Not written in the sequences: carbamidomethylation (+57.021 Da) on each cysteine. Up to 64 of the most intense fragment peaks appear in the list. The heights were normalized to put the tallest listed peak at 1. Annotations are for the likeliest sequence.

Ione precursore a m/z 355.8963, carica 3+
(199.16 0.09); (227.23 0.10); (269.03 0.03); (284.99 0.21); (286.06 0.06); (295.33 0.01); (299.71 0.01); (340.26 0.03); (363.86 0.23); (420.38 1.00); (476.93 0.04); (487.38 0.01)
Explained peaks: 420.38 is y8²⁺, 363.86 is y7²⁺, 227.23 is b2, 199.16 is a2, 476.93 is y9²⁺, 340.26 is b3, 487.38 is y4
Putative peptide: LIIPAAPSKR [probable]
Monoisotopic mass: 1064.6706 Da; Precursor mass error: -3.3 ppm; Backbone bonds with an ion: 4 of 9; Peptide ends: one end was not made by the enzyme

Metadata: The biological source of the sample is Arabidopsis thaliana. Recombinant protein incubated with ATP, separated by SDS-PAGE, in-gel tryptic digestion, LC-MS/MS on an LTQ Orbitrap. Conditions of this sample: material: recombinant phototropin2 protein; genotype: wild type Phot2. Protein cleavage by trypsin. Recorded with CID fragmentation (instrument: LTQ Orbitrap). MS2 resolution: low (0.5 m/z tolerance).